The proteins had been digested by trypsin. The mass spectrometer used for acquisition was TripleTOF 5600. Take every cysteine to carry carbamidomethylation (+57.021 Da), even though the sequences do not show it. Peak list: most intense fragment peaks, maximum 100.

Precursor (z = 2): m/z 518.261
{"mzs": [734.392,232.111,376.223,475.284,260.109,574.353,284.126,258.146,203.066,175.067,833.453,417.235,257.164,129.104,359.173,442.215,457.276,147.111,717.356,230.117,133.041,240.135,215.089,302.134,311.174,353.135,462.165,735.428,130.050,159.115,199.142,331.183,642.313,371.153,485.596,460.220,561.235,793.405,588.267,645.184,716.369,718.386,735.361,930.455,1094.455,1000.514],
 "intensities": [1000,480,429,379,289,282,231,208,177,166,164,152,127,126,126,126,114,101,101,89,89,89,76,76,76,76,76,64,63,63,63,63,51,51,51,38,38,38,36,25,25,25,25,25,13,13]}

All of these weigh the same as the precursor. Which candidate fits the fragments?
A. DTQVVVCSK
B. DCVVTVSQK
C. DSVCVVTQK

The peptide is DSVCVVTQK (C). The b and y ion matches total 1 for A, 1 for B and 11 for C.

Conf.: 99%
Fragment annotation: 147.111 [y1]; 376.223 [y3]; 475.284 [y4]; 574.353 [y5]; 734.392 [y6]; 833.453 [y7]; 417.235 [y7(2+)]; 203.066 [b2]; 302.134 [b3]; 462.165 [b4]; 561.235 [b5]; 258.146 [y2-17]; 457.276 [y4-18]; 716.369 [y6-18]; 717.356 [y6-17]; 284.126 [b3-18]; 199.142 [VV internal]; 359.173 [VCV internal]; 460.220 [CVVT internal]; 133.041 [immonium C(cam)]